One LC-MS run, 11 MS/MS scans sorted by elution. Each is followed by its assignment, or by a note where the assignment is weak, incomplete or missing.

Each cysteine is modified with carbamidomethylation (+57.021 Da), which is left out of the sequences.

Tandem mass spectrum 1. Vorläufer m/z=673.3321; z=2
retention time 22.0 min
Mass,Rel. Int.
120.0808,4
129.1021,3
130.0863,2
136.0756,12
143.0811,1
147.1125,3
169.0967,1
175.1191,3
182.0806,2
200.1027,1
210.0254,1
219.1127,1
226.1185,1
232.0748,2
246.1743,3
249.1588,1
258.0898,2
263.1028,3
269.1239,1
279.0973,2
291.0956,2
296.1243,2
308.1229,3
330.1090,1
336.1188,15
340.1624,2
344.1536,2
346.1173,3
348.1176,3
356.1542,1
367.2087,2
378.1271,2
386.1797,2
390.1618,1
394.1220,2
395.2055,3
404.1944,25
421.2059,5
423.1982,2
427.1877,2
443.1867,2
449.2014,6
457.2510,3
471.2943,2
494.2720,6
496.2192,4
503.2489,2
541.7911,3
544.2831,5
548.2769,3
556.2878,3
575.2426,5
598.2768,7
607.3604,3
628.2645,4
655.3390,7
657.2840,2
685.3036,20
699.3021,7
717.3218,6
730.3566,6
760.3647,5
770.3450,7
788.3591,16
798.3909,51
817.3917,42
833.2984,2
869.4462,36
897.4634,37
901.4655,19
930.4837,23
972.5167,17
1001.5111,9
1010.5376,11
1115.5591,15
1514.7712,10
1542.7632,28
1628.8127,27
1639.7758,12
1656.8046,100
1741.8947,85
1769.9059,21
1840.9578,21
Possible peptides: no reliable match
Some peaks fit a peptide that may have been co-isolated: ACNAISWSPQGR/2 at m/z 673.82, with 175.12 [y1+]; 232.07 [b2+]; 346.12 [b3+]; 457.25 [y4+]; 544.28 [y5+]; 817.39 [y7+]; 930.48 [y8+]; 1001.51 [y9+]; 1115.56 [y10+]

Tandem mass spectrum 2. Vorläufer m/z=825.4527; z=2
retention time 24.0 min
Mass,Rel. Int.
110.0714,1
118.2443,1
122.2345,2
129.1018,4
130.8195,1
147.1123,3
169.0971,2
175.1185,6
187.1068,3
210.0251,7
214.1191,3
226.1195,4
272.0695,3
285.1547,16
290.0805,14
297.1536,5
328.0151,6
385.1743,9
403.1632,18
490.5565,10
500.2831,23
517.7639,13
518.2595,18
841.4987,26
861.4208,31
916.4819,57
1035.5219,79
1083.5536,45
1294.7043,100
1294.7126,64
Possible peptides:
#1 VNAAPPLAPSGSTGALAR (0.80)
Fragment annotation: 175.12 [y1+]; 214.12 [b2+]; 285.15 [b3+]; 916.48 [y10+]; 1294.71 [y14+]

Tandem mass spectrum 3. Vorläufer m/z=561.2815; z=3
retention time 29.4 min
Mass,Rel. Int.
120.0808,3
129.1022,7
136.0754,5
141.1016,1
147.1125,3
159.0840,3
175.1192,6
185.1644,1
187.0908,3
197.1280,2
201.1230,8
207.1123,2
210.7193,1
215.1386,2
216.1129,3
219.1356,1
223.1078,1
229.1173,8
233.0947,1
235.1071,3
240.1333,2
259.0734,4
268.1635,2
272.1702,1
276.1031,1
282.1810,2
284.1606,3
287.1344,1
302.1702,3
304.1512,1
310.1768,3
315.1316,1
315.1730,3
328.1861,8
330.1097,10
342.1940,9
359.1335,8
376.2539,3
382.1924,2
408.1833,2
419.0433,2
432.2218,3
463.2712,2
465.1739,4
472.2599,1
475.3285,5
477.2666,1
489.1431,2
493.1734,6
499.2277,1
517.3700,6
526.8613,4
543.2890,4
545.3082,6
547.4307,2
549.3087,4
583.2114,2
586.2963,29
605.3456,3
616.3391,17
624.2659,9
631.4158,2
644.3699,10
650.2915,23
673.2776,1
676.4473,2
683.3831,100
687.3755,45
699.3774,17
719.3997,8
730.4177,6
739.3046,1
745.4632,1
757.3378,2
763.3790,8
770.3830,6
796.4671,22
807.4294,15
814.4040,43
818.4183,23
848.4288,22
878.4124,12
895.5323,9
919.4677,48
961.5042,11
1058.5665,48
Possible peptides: not identified
Some peaks fit a peptide that may have been co-isolated: SLTMAALEQR/2 at m/z 560.29, with 175.12 [y1+]; 201.12 [b2+]; 302.17 [b3+]; 432.22 [y3+]; 545.31 [y4+]; 616.34 [y5+]; 687.38 [y6+]; 818.42 [y7+]; 919.47 [y8+]

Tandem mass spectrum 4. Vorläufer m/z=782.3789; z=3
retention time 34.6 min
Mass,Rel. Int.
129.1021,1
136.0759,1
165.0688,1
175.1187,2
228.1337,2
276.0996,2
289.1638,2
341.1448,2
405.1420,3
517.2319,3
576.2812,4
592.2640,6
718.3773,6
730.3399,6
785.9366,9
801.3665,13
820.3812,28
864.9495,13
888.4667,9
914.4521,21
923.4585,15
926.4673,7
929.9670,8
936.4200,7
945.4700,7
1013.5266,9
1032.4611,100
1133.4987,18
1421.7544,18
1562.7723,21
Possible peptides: not identified

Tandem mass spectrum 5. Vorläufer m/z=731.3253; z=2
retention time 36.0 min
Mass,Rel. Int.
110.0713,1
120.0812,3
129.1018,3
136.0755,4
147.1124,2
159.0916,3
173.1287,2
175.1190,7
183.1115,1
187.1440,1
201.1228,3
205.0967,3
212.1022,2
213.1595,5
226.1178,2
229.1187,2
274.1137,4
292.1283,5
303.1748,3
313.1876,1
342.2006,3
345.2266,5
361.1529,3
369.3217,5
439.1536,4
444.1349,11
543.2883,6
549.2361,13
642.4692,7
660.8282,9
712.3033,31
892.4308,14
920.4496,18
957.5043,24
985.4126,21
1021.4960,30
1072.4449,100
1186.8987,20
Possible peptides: none found

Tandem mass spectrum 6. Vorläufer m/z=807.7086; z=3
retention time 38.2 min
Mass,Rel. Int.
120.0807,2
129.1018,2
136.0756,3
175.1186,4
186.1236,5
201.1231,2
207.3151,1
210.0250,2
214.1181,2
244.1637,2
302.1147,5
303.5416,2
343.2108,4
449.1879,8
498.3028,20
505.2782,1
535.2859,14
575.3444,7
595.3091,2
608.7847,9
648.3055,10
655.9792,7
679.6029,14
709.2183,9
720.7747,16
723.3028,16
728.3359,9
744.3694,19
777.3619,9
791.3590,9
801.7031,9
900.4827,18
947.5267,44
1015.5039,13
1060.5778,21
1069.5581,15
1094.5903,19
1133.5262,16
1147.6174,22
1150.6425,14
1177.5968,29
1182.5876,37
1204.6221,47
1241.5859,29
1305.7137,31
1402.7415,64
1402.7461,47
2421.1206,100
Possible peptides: unknown

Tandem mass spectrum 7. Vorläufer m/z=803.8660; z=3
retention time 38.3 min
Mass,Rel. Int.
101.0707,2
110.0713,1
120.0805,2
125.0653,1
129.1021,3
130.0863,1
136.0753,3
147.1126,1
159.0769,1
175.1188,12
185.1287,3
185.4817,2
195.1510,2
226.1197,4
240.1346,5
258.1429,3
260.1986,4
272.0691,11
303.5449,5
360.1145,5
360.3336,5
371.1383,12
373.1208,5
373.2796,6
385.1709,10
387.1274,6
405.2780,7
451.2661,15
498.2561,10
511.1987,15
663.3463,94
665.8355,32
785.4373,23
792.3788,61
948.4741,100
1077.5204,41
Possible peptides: unknown

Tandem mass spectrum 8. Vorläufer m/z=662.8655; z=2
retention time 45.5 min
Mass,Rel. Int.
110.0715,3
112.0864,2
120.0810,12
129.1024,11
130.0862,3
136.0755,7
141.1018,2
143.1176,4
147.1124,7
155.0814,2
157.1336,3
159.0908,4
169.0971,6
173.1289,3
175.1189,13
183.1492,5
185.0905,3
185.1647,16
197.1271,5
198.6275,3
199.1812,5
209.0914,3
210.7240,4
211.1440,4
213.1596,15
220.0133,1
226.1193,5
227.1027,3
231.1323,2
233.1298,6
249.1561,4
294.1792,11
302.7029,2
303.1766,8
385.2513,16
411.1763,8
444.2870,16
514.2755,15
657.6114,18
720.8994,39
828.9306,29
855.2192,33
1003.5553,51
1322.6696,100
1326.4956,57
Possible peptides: no peptide assigned

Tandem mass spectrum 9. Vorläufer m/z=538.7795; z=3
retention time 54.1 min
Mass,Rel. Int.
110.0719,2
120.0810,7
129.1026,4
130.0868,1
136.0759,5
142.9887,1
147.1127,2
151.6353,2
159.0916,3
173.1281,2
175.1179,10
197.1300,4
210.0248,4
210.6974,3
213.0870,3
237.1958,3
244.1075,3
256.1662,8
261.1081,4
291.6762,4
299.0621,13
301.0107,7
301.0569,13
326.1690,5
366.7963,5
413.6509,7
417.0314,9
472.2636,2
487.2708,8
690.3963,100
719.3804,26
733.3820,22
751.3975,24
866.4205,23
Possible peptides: unassigned

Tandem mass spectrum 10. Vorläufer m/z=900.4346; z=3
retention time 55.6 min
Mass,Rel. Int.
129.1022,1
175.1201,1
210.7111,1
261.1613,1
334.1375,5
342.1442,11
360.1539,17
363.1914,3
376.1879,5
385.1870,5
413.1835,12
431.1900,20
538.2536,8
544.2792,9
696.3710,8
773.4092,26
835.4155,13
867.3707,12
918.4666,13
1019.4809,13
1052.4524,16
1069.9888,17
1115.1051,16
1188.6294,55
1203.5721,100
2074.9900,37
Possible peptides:
#1 (-17.03)-QFTALQEETGM(+15.99)YITGEKPANKSEK (0.90)
Fragment annotation: 129.10 [y1-H2O+]; 342.14 [b3-H2O+]; 360.15 [b3+]; 363.19 [y3+]; 413.18 [b4-H2O+]; 431.19 [b4+]; 544.28 [b5+]; 773.41 [y7+]; 1069.99 [y19-NH3++]; 1188.63 [y11+]; 1203.57 [b22-H2O++]

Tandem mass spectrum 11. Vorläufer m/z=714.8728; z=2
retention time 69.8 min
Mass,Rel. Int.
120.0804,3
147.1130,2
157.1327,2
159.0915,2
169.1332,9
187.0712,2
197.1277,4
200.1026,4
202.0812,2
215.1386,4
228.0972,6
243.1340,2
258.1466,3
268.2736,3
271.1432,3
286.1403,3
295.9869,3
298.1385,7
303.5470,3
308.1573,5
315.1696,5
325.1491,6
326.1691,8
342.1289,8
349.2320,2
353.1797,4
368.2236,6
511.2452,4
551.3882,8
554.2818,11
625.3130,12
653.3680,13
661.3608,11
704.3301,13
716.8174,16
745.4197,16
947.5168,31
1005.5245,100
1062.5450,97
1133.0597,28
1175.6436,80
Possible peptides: no peptide assigned

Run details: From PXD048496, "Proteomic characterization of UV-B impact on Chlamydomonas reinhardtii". Sample from Chlamydomonas reinhardtii. Conditions of this sample: material: cells, membrane-enriched pellet; treatment: UV-B; time: 16 h; medium: High Salt Medium. The digestion used trypsin. Acquisition instrument: Q Exactive HF.